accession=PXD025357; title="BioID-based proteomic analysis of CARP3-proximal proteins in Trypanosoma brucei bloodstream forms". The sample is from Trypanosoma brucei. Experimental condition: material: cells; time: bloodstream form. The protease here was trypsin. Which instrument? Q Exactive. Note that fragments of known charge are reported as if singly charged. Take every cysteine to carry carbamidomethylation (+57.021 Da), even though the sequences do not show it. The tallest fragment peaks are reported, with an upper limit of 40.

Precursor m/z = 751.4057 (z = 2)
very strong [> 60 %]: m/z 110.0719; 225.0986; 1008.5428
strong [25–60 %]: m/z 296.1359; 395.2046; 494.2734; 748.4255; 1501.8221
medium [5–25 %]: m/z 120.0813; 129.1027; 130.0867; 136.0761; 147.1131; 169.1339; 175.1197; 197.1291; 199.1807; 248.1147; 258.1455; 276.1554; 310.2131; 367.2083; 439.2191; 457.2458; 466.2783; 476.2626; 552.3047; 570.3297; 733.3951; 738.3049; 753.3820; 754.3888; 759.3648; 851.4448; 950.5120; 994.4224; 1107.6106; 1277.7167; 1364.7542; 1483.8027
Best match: HSAVVPYPVLYEK (firm, 99%)
Modifications: none; Formula: C72H108N16O19; Calculated mass: 1500.7977 Da; Mass error: -0.5 ppm; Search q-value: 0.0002; From protein: Aminopeptidase, putative (Tb10.61.1870, Q387N9); Protein's organism: Trypanosoma brucei; Observed mass: 1500.797 Da; Residues the ladder does not order: P6-Y7
Marked peaks:
- immonium H, 110.0719
- y8, 1008.5428
- b2, 225.0986
- b4, 395.2046
- y6, 748.4255
- b5, 494.2734
- b3, 296.1359
- b7, 754.3888
- y3, 439.2191
- y4, 552.3047
- y9, 1107.6106
- y1-H2O, 129.1027
- y11, 1277.7167
- y2-H2O, 258.1455
- immonium Y, 136.0761
- y1, 147.1131
- y12, 1364.7542
- b5-H2O, 476.2626
- internal VPYP, 457.2458
- internal PVL, 310.2131
- internal VP, 197.1291
- a5, 466.2783
- a4, 367.2083
- internal PYPVLY, 733.3951
- y2, 276.1554
- internal VP-CO, 169.1339
- b8, 851.4448
- internal PYPVL, 570.3297
- b9, 950.5120
- y1-NH3, 130.0867